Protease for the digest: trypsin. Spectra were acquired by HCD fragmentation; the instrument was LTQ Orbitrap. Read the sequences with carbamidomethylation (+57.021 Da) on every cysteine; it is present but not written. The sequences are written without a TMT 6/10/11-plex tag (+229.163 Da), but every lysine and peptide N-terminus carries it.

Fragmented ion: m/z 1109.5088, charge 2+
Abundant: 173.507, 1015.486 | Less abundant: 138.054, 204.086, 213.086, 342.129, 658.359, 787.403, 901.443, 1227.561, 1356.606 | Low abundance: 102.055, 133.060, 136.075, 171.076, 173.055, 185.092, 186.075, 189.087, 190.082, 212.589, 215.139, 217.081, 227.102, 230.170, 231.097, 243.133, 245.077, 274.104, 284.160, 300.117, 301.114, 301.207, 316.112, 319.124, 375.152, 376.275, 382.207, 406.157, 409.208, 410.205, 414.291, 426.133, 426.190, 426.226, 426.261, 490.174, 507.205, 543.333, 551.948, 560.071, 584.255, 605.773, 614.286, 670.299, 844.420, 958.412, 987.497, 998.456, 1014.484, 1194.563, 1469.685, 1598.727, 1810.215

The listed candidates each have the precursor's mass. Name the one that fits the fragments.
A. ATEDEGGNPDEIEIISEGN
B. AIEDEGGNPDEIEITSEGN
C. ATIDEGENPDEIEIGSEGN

B, namely AIEDEGGNPDEIEITSEGN.

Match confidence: very strong
Peaks accounted for: 102.06 immonium E; 133.06 y1; 171.08 internal TS-H2O; 173.06 y2-NH3; 185.09 internal PD-CO; 189.09 internal TS; 190.08 y2; 213.09 internal PD; 215.14 internal IT; 217.08 internal SE; 230.17 intact tag; 243.13 internal IE; 245.08 internal ED; 274.10 internal SEG; 301.11 y3-H2O; 301.21 b1; 319.12 y3; 342.13 internal PDE; 375.15 internal TSEG; 406.16 y4; 414.29 b2; 490.17 y5-NH3; 507.21 y5; 543.33 b3; 584.26 internal PDEIE; 658.36 b4; 787.40 b5; 844.42 b6; 901.44 b7; 987.50 a8; 998.46 b8-NH3; 1015.49 b8; 1227.56 b10; 1356.61 b11; 1469.69 b12; 1598.73 b13